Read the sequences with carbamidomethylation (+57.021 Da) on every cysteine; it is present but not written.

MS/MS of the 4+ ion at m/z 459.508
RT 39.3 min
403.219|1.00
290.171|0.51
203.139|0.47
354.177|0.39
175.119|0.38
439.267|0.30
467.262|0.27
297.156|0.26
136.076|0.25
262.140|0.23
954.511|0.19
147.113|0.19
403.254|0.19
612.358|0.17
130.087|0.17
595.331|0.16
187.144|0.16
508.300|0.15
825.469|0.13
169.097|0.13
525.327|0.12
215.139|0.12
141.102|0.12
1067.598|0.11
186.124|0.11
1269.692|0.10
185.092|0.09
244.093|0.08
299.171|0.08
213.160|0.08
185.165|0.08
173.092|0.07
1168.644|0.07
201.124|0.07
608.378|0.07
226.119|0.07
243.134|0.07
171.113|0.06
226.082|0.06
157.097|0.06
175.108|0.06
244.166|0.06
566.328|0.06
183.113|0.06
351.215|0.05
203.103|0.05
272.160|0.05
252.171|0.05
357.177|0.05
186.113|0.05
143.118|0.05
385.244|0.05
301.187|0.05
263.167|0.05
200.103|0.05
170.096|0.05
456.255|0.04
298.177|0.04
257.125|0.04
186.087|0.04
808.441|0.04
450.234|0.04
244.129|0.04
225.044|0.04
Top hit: PAQGIVTTLENVSPPRR (confidence 99%)
Mods: none | Theoretical neutral mass: 1834.0061 Da | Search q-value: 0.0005 | Protein's organism: Equus caballus | Measured neutral mass: 1834.003 Da
Fragment matches: a2 (141.102) | b2 (169.097) | y1 (175.119) | AQG internal (257.125) | y4++ (263.167) | b3 (297.156) | QGI internal (299.171) | PPR internal (351.215) | b4 (354.177) | LEN internal (357.177) | a5 (439.267) | b5-NH3 (450.234) | b5 (467.262) | y4-NH3 (508.300) | y4 (525.327) | b6 (566.328) | y5-NH3 (595.331) | y5 (612.358) | y7-NH3 (808.441) | y7 (825.469) | y8 (954.511) | y9 (1067.598) | y10 (1168.644) | y11 (1269.692)

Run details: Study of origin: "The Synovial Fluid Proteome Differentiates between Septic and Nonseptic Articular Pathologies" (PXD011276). Source organism: Equus caballus. Sample details: material: synovial fluid; health: healthy; collection: post mortem, abattoir; extract: ProteoMiner low-abundance protein enrichment, on-bead tryptic digest. Digested with trypsin. Data were collected on Q Exactive.